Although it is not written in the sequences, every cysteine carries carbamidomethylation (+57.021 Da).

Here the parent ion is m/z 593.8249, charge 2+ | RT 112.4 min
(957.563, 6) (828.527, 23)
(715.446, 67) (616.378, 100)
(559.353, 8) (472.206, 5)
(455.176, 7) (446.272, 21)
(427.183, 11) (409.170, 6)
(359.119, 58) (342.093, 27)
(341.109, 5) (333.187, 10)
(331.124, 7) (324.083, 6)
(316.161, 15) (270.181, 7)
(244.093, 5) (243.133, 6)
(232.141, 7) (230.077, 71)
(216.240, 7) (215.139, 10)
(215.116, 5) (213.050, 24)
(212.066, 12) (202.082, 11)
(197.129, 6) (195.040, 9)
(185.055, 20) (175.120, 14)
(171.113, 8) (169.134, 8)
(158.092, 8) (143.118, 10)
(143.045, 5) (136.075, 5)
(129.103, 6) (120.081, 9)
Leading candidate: DNELVGIITGR (99%)
Calculated mass: 1185.6354 Da
Precursor error: -0.1 ppm
Protein match: Inosine-5'-monophosphate dehydrogenase (guaB, B4EY60)
Taxon: Proteus mirabilis
Neutral mass: 1185.635 Da
Stretches of unproven order: D1-N2
Assignments:
143.118	GI-CO internal
158.092	y1-NH3+
171.113	GI internal
175.120	y1+
197.129	IT-H2O internal
202.082	a2+
212.066	b2-H2O+
213.050	b2-NH3+
215.116	y2-NH3+
215.139	IT internal
230.077	b2+
232.141	y2+
243.133	EL internal
244.093	NE internal
270.181	LVG internal
316.161	y3-NH3+
331.124	a3+
333.187	y3+
341.109	b3-H2O+
342.093	b3-NH3+
359.119	b3+
446.272	y4+
455.176	b4-NH3+
472.206	b4+
559.353	y5+
616.378	y6+
715.446	y7+
828.527	y8+
957.563	y9+

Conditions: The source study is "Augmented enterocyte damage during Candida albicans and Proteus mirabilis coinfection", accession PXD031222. Organisms in this study: Candida albicans and Proteus mirabilis HI4320. Experimental condition: strain: HI4320; medium: KBM cell culture medium; treatment: none (unconditioned medium); time: 5 h. Digestion was done with trypsin. Mass spectrometer used: Q Exactive HF.